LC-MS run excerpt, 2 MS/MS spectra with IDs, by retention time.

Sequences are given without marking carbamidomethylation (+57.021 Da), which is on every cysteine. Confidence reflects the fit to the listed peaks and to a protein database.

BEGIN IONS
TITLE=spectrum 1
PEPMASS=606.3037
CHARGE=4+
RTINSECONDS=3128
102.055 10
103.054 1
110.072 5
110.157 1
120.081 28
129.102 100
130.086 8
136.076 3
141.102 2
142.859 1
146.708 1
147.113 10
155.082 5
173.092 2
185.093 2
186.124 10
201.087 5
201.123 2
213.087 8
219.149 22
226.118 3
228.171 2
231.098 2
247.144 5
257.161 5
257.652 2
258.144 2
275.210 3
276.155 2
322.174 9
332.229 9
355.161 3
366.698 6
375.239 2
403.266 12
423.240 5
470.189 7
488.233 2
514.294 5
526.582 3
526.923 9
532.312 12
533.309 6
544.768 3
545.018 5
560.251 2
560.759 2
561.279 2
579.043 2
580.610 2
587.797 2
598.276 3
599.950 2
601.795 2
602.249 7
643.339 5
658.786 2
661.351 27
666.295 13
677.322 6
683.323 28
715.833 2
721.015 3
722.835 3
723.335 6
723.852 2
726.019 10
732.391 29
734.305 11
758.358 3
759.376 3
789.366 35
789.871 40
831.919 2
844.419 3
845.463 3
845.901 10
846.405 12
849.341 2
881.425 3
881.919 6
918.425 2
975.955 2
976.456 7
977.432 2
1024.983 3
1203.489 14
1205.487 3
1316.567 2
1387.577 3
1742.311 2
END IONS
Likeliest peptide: FVKPGAEN[Deamidated]SRDYPDLAEEAGKK [confident]
Organism: Homo sapiens
Order not shown by the fragments: F1-V2, G5-N8, S9-D11
Annotated peaks:
ion	m/z
y1	147.11
y2	275.21
y3	332.23
y4	403.27
y5	532.31
y6	661.35
y7	732.39
y7²⁺	366.70
y8	845.46
y8²⁺	423.24
y14³⁺	526.92
y18²⁺	975.96
y20³⁺	726.02
y20⁴⁺	544.77
b2	247.14
b3	375.24
b8	844.42
b11²⁺	601.80
b12²⁺	683.32
b13³⁺	488.23
b14²⁺	789.37
b14³⁺	526.58
b15²⁺	845.90
b16²⁺	881.43
b21³⁺	759.38
y1-H2O	129.10
y1-NH3	130.09
y5-H2O	514.29
y5-H2O²⁺	257.65
y5-NH3²⁺	258.14
y6-H2O	643.34
y6-H2O²⁺	322.17
b13-NH3²⁺	723.34
a2	219.15
internal PG	155.08
internal AE-CO	173.09
internal PD-CO	185.09
internal GK	186.12
internal AE	201.09
internal PD	213.09
internal PGA	226.12
internal VK	228.17
internal AGK	257.16
internal PGAE	355.16
internal PGAEN[Deamidated]	470.19
E immonium	102.06
F immonium	120.08
Y immonium	136.08
y20⁴⁺ 13C	545.02
b14²⁺ 13C	789.87
b15²⁺ 13C	846.41

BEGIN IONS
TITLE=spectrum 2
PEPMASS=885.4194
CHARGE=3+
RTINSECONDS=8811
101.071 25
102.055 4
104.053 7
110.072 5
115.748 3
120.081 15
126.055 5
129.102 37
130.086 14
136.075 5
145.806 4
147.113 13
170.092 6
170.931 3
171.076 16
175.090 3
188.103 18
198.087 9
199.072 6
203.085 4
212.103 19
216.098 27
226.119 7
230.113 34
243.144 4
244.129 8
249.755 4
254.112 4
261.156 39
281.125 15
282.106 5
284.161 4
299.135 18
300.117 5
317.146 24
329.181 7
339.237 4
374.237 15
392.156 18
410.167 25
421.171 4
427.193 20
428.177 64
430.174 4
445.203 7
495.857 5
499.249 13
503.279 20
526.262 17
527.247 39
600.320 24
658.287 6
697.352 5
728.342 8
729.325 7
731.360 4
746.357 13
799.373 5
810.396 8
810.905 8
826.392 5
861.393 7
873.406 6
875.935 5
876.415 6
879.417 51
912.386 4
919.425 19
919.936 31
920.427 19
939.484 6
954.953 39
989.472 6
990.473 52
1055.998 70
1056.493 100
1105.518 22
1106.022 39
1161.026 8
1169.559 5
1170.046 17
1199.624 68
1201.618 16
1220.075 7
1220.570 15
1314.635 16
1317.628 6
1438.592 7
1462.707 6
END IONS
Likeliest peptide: QSTQVMAASMSAFDPLKN[Deamidated]QDEINK [probable]; or QSTQVMAASMSAFDPLKNQ[Deamidated]DEINK [unlikely]
Localization is not certain.
Organism: Homo sapiens
Order not shown by the fragments: Q1-S2, S11-A12, P15-L16, Q19-D20
Annotated peaks for the leading candidate:
ion	m/z
y1	147.11
y2	261.16
y3	374.24
y4	503.28
y7	861.39
y8	989.47
y10	1199.62
y10²⁺	600.32
y11	1314.64
y12²⁺	731.36
y14²⁺	810.40
y15²⁺	875.94
y16²⁺	919.43
y18²⁺	990.47
y19²⁺	1056.00
y20²⁺	1105.52
y21²⁺	1169.56
y22²⁺	1220.08
b2	216.10
b3	317.15
b4	445.20
b7	746.36
b18²⁺	954.95
y1-H2O	129.10
y1-NH3	130.09
y2-H2O	243.14
y2-NH3	244.13
y21-NH3²⁺	1161.03
b2-H2O	198.09
b2-NH3	199.07
b3-H2O	299.14
b3-NH3	300.12
b4-H2O	427.19
b4-NH3	428.18
b5-H2O	526.26
b5-NH3	527.25
b6-NH3	658.29
b7-H2O	728.34
b7-NH3	729.33
b8-H2O	799.37
b14-NH3	1438.59
a1	101.07
a2	188.10
p-H2O³⁺	879.42
internal MA-CO	175.09
internal MA	203.09
internal TQ-H2O	212.10
internal TQ	230.11
internal TQV	329.18
internal PLK	339.24
internal SAFD	421.17
internal PLKN[Deamidated]QD	697.35
E immonium	102.06
M immonium	104.05
F immonium	120.08
y14²⁺ 13C	810.91
y19²⁺ 13C	1056.49
y20²⁺ 13C	1106.02
y22²⁺ 13C	1220.57

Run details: The analysed material came from Homo sapiens. Experimental condition: method: Q Exactive, LC-MS/MS. The peptides come from proteins digested with trypsin. Which fragmentation method? HCD.